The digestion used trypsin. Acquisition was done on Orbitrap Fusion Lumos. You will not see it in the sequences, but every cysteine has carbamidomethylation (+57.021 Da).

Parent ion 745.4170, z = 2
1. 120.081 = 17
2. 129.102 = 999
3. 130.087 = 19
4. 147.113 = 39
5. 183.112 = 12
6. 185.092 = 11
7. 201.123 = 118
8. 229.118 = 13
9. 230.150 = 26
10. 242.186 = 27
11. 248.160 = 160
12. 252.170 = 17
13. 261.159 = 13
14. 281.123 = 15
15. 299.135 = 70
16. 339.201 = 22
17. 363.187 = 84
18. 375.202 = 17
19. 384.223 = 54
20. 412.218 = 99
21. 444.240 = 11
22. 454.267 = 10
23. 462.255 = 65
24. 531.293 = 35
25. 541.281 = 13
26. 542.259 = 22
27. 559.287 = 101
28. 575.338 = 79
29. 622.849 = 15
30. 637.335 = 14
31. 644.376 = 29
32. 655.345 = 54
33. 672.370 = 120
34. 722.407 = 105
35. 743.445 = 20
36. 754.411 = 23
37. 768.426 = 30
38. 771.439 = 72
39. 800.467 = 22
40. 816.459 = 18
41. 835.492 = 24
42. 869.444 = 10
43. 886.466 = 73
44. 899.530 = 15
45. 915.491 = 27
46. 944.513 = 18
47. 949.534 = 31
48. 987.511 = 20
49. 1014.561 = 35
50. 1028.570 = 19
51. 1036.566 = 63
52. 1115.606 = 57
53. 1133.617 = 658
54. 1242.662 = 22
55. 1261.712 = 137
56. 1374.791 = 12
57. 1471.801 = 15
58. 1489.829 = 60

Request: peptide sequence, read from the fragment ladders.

The 2+ precursor at m/z 745.4170 corresponds to a neutral mass of 1488.819 Da.

Start at 19.018 (water plus a proton) and follow the y series from the C-terminus:
y1 147.113: +128.095 = K
y2 248.160: +101.047 = T
y3 363.187: +115.027 = D
y4 462.255: +99.068 = V
y5 575.338: +113.083 = L/I
y6 722.407: +147.069 = F
y7 835.492: +113.085 = L/I
y8 949.534: +114.042 = N
y9 1036.566: +87.032 = S
y10 1133.617: +97.051 = P
y11 1261.712: +128.095 = K
y12 1374.791: +113.079 = L/I
From the last y ion to the whole peptide (MH+): 115.04 = D

In the b series, reading runs from the N-terminus and begins at a proton (1.007):
b2 229.118: +228.111 = a gap that fits D + L/I, or E + V, or M + P (order open)
b4 454.267: +225.149 = a gap that fits K + P (order open)
b6 655.345: +201.078 = a gap that fits N + S (order open)
b7 768.426: +113.081 = L/I
b8 915.491: +147.065 = F
b9 1028.570: +113.079 = L/I
b11 1242.662: +214.092 = a gap that fits D + V (order open)
Spacing between the final b ion and MH+ minus water: 229.15 = a gap that fits K + T (order open)

Sequence matched: DLKPSNIFLVDTK (theoretical mass 1488.819 Da). Telling L from I takes more than these masses.

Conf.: 99%
Identified fragments:
129.102	y1-H2O+
1133.617	y10+
248.160	y2+
1261.712	y11+
672.370	int PSNIFL
201.123	a2+
722.407	y6+
559.287	int PSNIF
412.218	int PSNI
363.187	y3+
575.338	y5+
299.135	int PSN
462.255	y4+
1036.566	y9+
1489.829	precursor+
1115.606	y10-H2O+
655.345	b6+
147.113	y1+
949.534	y8+
768.426	b7+
242.186	int LK
915.491	b8+
230.150	y2-H2O+
835.492	y7+
339.201	b3-H2O+
1242.662	b11+
1028.570	b9+
130.087	y1-NH3+
120.081	immonium F
375.202	int NIF
281.123	int PSN-H2O
622.849	y11-NH3++
637.335	b6-H2O+
261.159	int IF
229.118	b2+
1374.791	y12+
444.240	y4-H2O+
185.092	int PS
454.267	b4+